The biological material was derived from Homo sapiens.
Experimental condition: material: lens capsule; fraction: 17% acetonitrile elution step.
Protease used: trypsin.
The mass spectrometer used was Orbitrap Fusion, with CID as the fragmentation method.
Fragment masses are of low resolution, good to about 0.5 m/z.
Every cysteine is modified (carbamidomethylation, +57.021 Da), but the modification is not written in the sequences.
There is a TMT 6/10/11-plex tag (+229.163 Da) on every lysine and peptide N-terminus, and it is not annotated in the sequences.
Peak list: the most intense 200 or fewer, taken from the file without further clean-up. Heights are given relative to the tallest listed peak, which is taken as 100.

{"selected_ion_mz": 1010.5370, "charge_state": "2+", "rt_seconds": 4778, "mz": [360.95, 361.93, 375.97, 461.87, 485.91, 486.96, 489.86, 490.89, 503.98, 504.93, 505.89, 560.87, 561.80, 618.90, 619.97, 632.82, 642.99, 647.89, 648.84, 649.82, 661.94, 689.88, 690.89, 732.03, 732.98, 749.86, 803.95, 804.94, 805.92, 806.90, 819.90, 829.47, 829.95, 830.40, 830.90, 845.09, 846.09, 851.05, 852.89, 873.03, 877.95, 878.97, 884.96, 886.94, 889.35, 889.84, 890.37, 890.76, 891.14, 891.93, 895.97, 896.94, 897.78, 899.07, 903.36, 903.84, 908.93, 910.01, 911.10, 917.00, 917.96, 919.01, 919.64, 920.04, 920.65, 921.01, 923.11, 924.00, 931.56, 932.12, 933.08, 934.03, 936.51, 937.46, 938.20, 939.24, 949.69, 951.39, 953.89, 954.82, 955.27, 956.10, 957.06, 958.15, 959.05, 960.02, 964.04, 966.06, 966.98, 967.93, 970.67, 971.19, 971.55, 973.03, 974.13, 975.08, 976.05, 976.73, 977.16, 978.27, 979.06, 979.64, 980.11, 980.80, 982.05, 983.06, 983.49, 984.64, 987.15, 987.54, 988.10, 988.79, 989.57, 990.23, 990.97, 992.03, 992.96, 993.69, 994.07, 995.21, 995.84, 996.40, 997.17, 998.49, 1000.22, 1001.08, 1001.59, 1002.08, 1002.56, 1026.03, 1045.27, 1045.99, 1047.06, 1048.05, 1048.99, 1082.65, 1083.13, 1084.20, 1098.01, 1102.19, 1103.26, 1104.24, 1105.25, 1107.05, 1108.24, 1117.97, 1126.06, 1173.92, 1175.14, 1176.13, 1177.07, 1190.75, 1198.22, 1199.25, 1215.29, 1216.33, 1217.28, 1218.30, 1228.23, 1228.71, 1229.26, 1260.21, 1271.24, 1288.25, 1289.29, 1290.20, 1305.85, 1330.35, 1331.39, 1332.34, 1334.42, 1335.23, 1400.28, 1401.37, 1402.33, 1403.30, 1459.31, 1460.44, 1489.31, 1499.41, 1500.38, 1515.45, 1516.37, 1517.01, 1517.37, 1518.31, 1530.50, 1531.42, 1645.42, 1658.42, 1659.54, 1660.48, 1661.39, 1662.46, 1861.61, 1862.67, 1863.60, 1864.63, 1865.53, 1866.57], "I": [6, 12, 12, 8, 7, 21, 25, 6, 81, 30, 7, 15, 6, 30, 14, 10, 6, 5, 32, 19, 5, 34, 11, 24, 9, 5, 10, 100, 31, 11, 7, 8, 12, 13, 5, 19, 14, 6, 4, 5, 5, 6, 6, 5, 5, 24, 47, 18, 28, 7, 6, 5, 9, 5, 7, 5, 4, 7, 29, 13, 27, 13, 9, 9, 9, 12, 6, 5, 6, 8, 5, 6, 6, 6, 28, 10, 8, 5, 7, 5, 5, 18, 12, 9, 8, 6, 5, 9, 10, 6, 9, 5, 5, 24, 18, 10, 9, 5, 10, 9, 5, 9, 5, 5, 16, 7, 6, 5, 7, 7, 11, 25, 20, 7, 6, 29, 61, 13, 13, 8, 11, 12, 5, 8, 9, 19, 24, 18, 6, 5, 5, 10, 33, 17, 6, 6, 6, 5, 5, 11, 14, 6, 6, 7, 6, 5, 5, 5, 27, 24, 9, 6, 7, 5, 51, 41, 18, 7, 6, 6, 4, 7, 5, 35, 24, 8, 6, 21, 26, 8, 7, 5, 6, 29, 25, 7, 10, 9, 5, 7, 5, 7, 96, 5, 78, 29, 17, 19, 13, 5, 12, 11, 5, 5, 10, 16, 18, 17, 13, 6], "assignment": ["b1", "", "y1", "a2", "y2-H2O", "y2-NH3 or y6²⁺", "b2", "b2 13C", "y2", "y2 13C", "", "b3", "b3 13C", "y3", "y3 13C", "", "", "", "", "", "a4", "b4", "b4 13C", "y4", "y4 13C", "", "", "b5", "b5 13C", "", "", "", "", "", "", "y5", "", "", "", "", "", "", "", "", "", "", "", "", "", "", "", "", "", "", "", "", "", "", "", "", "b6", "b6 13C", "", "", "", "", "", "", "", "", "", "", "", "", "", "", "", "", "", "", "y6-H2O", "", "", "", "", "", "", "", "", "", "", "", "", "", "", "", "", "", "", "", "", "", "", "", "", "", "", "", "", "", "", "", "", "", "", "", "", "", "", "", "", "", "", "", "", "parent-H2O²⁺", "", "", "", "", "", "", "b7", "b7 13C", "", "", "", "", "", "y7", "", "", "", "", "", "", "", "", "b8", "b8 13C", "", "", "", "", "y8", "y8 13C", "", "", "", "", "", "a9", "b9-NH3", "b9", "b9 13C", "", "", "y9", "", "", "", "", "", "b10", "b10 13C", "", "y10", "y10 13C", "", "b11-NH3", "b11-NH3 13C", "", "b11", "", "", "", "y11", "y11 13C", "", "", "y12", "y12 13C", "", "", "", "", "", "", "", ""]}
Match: MEAEN(+0.98)LEQLIDQK
Reliability: likely, 80%
Also possible: MEAENLEQ(+0.98)LIDQK, unlikely, 20%
Positional isomers that this scan does not fully resolve.
Protein match: Laminin subunit gamma-1 (LAMC1, P11047) | Location: 1291-1303 | Species: Homo sapiens